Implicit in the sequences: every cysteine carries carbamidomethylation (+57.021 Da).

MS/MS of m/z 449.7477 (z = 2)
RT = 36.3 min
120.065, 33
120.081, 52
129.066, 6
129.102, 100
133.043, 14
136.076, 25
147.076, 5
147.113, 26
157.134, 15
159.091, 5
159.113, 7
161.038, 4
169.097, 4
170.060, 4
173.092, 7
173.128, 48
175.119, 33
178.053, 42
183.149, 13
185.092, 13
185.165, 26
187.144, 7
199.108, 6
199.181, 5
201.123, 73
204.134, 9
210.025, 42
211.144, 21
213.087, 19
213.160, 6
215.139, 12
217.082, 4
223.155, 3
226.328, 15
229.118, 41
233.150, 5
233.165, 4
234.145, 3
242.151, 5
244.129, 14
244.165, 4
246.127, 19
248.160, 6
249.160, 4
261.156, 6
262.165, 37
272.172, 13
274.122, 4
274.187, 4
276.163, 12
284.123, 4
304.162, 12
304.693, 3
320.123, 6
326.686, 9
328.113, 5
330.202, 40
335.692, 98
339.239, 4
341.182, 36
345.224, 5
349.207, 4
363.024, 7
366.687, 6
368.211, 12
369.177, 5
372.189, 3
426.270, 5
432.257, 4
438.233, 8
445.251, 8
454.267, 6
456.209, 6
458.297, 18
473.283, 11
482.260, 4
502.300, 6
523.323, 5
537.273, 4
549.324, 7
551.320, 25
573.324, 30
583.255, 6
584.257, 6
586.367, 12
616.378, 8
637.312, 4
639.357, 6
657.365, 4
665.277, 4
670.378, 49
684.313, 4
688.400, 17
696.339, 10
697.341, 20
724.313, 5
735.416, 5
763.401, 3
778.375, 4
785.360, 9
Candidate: LDPDKPLT
Confidence: 99%
Modified residues: none | Error: +0.1 ppm | Explained intensity: 34% | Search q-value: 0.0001 | Taxon: Rattus norvegicus | Measured neutral mass: 897.481 Da | Order not fixed by the main ion series: L1-D2
Peak assignments: 120.065 (y1); 201.123 (a2); 215.139 (y2-18); 229.118 (b2); 233.150 (y2); 326.686 (y6-18(2+)); 328.113 (internal-DPD); 330.202 (y3); 335.692 (y6(2+)); 339.239 (internal-KPL); 341.182 (internal-PDK); 438.233 (internal-PDKP); 454.267 (internal-DKPL); 456.209 (internal-DPDK); 458.297 (y4); 551.320 (internal-PDKPL); 573.324 (y5); 670.378 (y6)

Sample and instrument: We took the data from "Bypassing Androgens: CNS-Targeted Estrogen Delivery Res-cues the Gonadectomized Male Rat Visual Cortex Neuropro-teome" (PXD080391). Species: Rattus norvegicus. The sample: strain: Brown Norway; material: visual cortex. Digested with trypsin. MS/MS acquired on Orbitrap Exploris 480.